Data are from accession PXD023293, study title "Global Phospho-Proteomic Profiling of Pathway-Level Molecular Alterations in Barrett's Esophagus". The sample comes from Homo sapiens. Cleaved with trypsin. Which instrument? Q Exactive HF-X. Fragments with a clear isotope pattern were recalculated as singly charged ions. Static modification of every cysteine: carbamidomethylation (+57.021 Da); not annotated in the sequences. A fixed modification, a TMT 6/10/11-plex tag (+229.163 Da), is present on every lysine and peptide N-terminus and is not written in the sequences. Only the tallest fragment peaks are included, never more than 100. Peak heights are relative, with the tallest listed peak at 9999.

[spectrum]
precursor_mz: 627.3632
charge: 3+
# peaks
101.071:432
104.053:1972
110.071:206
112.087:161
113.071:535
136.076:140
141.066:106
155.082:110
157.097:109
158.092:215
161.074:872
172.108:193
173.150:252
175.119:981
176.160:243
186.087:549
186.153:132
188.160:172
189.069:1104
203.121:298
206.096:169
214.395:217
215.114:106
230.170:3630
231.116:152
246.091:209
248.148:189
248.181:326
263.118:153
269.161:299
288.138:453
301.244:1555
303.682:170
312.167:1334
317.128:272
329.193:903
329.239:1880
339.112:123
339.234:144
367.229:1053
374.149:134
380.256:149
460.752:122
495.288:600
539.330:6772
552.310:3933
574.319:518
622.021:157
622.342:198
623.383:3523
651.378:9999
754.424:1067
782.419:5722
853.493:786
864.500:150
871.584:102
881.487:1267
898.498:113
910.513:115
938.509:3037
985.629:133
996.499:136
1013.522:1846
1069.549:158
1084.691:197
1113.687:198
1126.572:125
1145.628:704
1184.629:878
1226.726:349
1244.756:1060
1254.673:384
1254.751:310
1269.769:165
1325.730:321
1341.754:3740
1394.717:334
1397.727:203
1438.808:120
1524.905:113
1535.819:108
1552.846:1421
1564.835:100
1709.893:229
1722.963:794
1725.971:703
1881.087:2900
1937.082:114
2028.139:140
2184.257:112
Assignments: 175.119 [y1], 329.193 [y3], 539.330 [y5], 329.239 [b1], 1226.726 [b7], 1341.754 [b8], 1438.808 [b9], 853.493 [b12^2], 158.092 [y1-NH3], 215.114 [y2-NH3], 312.167 [y3-NH3], 301.244 [a1], 898.498 [int. PSKNQN], 101.071 [imm(Q)], 112.087 [imm(R-NH3)], 230.170 [cleaved tag]
Call: VPSKNQNDPLPGR
Match probability: 99%
Cleavages seen: 6 of 12; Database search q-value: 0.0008; Source protein: Cold shock domain-containing protein E1 (CSDE1, O75534); Protein positions: 274-286; Taxon: Homo sapiens; Measured neutral mass: 1879.068 Da; Stretches of unproven order: P2-N7, P11-G12